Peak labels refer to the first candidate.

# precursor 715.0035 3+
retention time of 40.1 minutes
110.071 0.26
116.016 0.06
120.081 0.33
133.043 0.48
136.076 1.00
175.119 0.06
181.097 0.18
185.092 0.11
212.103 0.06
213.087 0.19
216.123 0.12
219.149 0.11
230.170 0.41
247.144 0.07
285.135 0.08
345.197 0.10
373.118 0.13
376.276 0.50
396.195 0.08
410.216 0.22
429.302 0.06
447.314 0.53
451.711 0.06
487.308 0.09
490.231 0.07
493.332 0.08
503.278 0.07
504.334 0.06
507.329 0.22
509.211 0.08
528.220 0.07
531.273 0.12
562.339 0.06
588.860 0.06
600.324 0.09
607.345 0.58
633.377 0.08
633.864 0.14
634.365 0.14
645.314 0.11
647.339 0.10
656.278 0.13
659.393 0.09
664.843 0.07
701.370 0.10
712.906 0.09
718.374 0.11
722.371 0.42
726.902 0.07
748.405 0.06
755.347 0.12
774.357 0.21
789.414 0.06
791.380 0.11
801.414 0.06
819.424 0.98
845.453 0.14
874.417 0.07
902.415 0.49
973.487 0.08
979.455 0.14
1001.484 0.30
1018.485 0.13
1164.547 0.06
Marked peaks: y1 (376.276); y2 (447.314); y3 (607.345); y4 (722.371); y5 (819.424); y5 2+ (410.216); y6 (979.455); y6 2+ (490.231); b2 (247.144); b4 (531.273); b5 (645.314); b6 (774.357); b7 (902.415); b7 2+ (451.711); b8 (1001.484); b9 (1164.547); y2-H2O (429.302); y5-H2O (801.414); a2 (219.149); a4 (503.278); a7 (874.417); a8 (973.487); int. PD-CO (185.092); int. PD (213.087); int. FH (285.135); int. C[Carbamidomethyl]PD (373.118); int. HNEQ (509.211); int. FHNE (528.220); imm. H (110.071); imm. F (120.081); imm. C(cam) (133.043); imm. Y (136.076); whole tag (230.170)
Top candidate: FVFHNEQVYC[Carbamidomethyl]PDC[Carbamidomethyl]AK[TMT6plex] [99%]
Chemical formula: C93[13C]4H140N23[15N]O27S2
Calculated monoisotopic mass: 2141.9866 Da
Explained intensity: 73%
From protein: Four and a half LIM domains protein 1 (Fhl1, P97447)
Taxon: Mus musculus
Precursor neutral mass: 2141.989 Da

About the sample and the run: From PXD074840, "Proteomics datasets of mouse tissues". The origin of the sample is Mus musculus. Sample details: strain: C57BL/6N; sex: male and female mixed in TMT set. Digestion enzyme: trypsin. The spectra come from Orbitrap Exploris 240, and fragmentation was by HCD.